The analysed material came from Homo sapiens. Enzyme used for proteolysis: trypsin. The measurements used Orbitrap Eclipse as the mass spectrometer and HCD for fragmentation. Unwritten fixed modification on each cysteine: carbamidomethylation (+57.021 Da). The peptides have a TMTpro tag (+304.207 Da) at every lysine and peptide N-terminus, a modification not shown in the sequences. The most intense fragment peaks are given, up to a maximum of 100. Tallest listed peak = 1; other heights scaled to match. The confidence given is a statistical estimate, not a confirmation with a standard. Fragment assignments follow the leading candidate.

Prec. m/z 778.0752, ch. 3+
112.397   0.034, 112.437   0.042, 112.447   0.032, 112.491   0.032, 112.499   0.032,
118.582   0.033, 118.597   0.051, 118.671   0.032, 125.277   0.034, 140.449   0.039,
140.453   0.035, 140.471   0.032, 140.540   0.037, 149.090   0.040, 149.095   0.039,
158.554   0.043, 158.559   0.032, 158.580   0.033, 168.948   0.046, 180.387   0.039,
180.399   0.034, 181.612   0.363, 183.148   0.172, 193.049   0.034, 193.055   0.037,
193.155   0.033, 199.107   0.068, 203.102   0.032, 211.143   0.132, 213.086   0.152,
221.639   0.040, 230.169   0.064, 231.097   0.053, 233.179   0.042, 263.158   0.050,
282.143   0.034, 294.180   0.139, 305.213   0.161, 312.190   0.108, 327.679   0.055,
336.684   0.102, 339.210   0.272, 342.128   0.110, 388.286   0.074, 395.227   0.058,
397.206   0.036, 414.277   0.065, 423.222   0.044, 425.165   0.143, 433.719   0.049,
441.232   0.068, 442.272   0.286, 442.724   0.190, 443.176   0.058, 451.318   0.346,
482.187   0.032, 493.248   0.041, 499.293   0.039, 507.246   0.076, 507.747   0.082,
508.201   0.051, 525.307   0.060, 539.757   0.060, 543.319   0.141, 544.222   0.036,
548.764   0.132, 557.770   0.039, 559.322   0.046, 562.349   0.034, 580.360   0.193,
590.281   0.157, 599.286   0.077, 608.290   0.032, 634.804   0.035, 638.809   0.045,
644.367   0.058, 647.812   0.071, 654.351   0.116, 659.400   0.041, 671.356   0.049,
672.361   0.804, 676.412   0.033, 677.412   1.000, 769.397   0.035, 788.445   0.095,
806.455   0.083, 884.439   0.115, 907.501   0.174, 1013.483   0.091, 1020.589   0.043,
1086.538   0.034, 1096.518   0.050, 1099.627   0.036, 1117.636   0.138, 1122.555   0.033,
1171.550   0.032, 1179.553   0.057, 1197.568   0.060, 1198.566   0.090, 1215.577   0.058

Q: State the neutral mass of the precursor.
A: The expression (m/z − 1.00728) × 3 evaluates to 2331.204 Da.

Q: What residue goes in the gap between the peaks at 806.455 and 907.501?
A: A residue mass of 101.048, that of threonine (T), matches the observed gap of 101.046.

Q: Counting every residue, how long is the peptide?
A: Length: 15 residues.

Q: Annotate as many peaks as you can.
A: 451.318 [y1 +K]; 580.360 [y2 +E]; 677.412 [y3 +P]; 339.210 [y3++]; 806.455 [y4 +E]; 907.501 [y5 +T]; 1020.589 [y6 +L]; 1117.636 [y7 +P]; 559.322 [y7++]; 442.272 [b1 +H]; 221.639 [b1++]; 543.319 [b2 +T]; 672.361 [b3 +E]; 336.684 [b3++]; 884.439 [b5 +PN(deam)]; 442.724 [b5++]; 1013.483 [b6 +E]; 507.246 [b6++]; 557.770 [b7++ +T]; 1215.577 [b8 +T]; 608.290 [b8++]; 562.349 [y2-H2O]; 659.400 [y3-H2O]; 788.445 [y4-H2O]; 1099.627 [y7-H2O]; 525.307 [b2-H2O]; 263.158 [b2-H2O++]; 654.351 [b3-H2O]; 327.679 [b3-H2O++]; 433.719 [b5-H2O++]; 1096.518 [b7-H2O]; 548.764 [b7-H2O++]; 1197.568 [b8-H2O]; 599.286 [b8-H2O++]; 647.812 [b9-H2O++]; 414.277 [a1]; 644.367 [a3]; 183.148 [int PL-CO]; 199.107 [int TP]; 203.102 [int TT]; 211.143 [int PL]; 213.086 [int PN(deam)]; 231.097 [int TE]; 294.180 [int TPL-H2O]; 312.190 [int TPL]; 342.128 [int EPN(deam)]; 441.232 [int PLTE]; 443.176 [int TEPN(deam)]; 544.222 [int PN(deam)ETT]; 305.213 [tag ion]; 507.747 [b6++ 13C]

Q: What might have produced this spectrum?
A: HTEPN(deam)ETTPLTEPEK
Posterior probability: 0.98

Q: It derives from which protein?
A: Neural cell adhesion molecule 1 (NCAM1, P13591), residues 806 to 820.

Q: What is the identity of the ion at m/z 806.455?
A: You are looking at y4 at m/z 806.455, which corresponds to the last 4 residues (EPEK), charge 1+.

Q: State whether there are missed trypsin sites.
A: Missed sites: 0.

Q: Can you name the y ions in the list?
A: y1, y2, y3, y4, y5, y6 and y7.